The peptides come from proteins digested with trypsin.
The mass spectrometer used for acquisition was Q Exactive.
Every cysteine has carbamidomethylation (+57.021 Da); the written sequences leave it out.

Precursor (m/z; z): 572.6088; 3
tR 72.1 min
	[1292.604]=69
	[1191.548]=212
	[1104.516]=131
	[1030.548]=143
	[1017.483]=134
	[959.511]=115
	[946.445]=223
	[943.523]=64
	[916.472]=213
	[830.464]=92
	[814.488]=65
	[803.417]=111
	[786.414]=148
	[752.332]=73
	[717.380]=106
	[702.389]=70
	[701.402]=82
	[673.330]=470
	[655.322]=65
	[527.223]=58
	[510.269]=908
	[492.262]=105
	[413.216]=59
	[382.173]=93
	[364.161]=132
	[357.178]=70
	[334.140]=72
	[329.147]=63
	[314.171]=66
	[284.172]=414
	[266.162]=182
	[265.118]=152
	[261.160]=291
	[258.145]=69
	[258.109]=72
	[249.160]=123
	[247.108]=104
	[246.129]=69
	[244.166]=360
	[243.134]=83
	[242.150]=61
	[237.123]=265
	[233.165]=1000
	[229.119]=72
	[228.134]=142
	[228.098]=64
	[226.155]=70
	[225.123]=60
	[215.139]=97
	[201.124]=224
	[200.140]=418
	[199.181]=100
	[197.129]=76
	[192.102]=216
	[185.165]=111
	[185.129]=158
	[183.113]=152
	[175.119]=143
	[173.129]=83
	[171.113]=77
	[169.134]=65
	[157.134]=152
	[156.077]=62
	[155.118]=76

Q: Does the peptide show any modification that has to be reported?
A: Modifications to report: none.

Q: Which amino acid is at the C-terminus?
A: Lysine, written K.

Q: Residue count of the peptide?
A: Length: 14 residues.

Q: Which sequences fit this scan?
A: {"FLYTSSACIYPEHK": "99%"}

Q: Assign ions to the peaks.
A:
* 233.17 = a2
* 510.27 = y4
* 673.33 = y5
* 284.17 = y2
* 261.16 = b2
* 237.12 = YT-CO internal
* 946.45 = y7
* 1191.55 = y10
* 266.16 = y2-H2O
* 265.12 = YT internal
* 786.41 = y6
* 1017.48 = y8
* 364.16 = PEH internal
* 1104.52 = y9
* 492.26 = y4-H2O
* 247.11 = YT-H2O internal
* 1292.60 = y11
* 655.32 = y5-H2O
* 413.22 = y3
* 527.22 = YPEH internal